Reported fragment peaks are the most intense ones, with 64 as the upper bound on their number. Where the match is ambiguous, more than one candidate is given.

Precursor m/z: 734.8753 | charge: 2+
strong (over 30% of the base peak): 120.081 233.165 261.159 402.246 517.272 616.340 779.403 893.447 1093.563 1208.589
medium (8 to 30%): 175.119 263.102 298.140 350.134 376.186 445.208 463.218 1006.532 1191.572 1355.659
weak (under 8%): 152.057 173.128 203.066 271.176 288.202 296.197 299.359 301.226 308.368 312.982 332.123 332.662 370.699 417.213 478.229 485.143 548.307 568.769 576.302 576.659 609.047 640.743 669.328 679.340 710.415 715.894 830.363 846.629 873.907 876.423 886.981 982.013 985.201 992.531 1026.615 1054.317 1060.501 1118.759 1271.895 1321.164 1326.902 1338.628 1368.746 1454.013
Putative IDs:
* IFDSLNYVDNLR: very strong
Calculated mass: 1467.7358 Da
Precursor error: +0.2 ppm
Matched intensity: 80%
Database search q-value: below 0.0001
Taxon: Chlamydomonas reinhardtii
Observed mass: 1467.736 Da
Order not shown by the fragments: none
Marked peaks:
- 175.119: y1
- 288.202: y2
- 402.246: y3
- 517.272: y4
- 616.340: y5
- 779.403: y6
- 893.447: y7
- 1006.532: y8
- 1093.563: y9
- 1208.589: y10
- 1355.659: y11
- 261.159: b2
- 376.186: b3
- 463.218: b4
- 576.302: b5
- 271.176: y2-NH3
- 876.423: y7-NH3
- 1191.572: y10-NH3
- 1338.628: y11-NH3
- 669.328: y11-H2O²⁺
- 445.208: b4-H2O
- 233.165: a2
- 548.307: a5
- 203.066: int(DS)
- 263.102: int(FD)
- 332.123: int(FDS-H2O)
- 350.134: int(FDS)
- 478.229: int(SLNY)
- 120.081: F immonium

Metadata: The biological source of the sample is Chlamydomonas reinhardtii. Experimental condition: material: soluble secretome of mating gametes; extract: SDS-PAGE gel slice, tryptic digest. The peptides result from digestion with trypsin. Spectrometer: Orbitrap Fusion.